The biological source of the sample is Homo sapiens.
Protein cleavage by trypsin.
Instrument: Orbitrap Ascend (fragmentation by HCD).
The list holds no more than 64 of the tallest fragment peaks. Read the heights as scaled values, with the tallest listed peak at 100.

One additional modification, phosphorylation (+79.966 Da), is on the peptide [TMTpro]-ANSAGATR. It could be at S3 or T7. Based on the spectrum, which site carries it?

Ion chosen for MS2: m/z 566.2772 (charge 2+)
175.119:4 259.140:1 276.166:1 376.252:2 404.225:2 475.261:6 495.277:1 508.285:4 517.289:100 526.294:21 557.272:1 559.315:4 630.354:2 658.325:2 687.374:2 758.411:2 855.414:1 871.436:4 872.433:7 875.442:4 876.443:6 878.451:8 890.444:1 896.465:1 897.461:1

ion(s): y2+ at 276.166, y4+ at 404.225 and y5+ at 475.261 | fits: S3 | does not fit: T7. The modification is assigned to S3: [TMTpro]-ANS[Phospho]AGATR.

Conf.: very high, 99%
Annotation: 175.119 -> y1+ +R | 276.166 -> y2+ +T | 404.225 -> y4+ +GA | 475.261 -> y5+ +A | 376.252 -> b1+ +[TMTpro]-A | 259.140 -> y2-NH3+ | 658.325 -> y7-H3PO4+ | 559.315 -> b3-H3PO4+ | 630.354 -> b4-H3PO4+ | 687.374 -> b5-H3PO4+ | 758.411 -> b6-H3PO4+ | 517.289 -> precursor-H3PO4++ | 557.272 -> precursor-H2O++